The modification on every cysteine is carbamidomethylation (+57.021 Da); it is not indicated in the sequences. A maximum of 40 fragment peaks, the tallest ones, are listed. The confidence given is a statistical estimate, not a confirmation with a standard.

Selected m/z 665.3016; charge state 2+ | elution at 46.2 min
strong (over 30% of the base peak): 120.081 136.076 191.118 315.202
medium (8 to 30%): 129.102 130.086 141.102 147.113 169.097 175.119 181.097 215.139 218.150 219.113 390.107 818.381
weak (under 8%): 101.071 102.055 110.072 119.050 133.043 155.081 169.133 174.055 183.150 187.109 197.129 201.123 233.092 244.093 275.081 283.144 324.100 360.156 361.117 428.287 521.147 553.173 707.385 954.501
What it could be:
1) AFYCNDMLPAK - confident
Modifications: only the fixed ones; Molecular formula: C59H88N14O17S2; Calculated mass: 1328.5893 Da; Precursor mass error: -0.5 ppm; Intensity explained: 78%
Fragment annotation: {"136.076": "imm. Y", "120.081": "imm. F", "315.202": "y3", "191.118": "a2", "129.102": "y1-H2O", "147.113": "y1", "390.107": "int(CND)", "218.150": "y2", "169.097": "int(PA)", "130.086": "y1-NH3", "219.113": "b2", "141.102": "int(PA-CO)", "361.117": "int(NDM)", "553.173": "int(YCND)", "428.287": "y4", "521.147": "int(CNDM)", "324.100": "int(YC)", "360.156": "int(DML)", "133.043": "imm. C(cam)", "201.123": "y2-NH3", "275.081": "int(CN)"}

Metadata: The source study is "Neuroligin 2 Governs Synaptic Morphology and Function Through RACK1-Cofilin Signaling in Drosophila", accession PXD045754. Sample origin: Drosophila melanogaster. The sample: extract: affinity pull-down. Enzyme: trypsin. Recorded with HCD fragmentation (instrument: Q Exactive).